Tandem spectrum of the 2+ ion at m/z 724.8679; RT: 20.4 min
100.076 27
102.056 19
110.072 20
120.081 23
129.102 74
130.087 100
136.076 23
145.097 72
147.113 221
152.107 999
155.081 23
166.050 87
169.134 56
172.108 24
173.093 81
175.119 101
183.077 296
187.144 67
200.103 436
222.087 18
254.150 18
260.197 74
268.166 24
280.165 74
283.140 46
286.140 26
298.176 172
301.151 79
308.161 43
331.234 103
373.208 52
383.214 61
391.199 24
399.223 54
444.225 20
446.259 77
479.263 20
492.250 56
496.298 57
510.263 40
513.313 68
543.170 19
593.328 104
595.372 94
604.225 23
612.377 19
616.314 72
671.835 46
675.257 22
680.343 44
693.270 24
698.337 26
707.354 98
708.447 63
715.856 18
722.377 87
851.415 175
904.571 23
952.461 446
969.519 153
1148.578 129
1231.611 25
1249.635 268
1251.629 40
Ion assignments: 147.113 y(1), 260.197 y(2), 331.234 y(3), 446.259 y(4), 593.328 y(5), 722.377 y(6), 851.415 y(7), 952.461 y(8), 1148.578 y(9), 1249.635 y(10), 200.103 b(2), 301.151 b(3), 129.102 y(1)-18, 130.087 y(1)-17, 1231.611 y(10)-18, 616.314 y(10)-18(2+), 680.343 y(11)-18(2+), 183.077 b(2)-17, 283.140 b(3)-18, 479.263 b(4)-18, 172.108 a(2), 715.856 p-18(2+), 280.165 internal TK(cr)-18, 298.176 internal TK(cr), 399.223 internal TK(cr)T, 102.056 imm. E, 120.081 imm. F
Peptide: AQTK(cr)TEEFDAIK
How sure: secure
Formula: C64H101N15O23 | Explained intensity: 55% | Bonds covered: 10 of 11 | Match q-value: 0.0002 | Taxon: Escherichia coli | Precursor neutral mass: 1447.721 Da | Residues the ladder does not order: A1-Q2

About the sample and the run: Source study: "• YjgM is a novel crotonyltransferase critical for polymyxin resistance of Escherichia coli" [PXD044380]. Sample origin: Escherichia coli. The enzyme used for digestion was trypsin. Mass spectrometer Q Exactive, fragmentation HCD.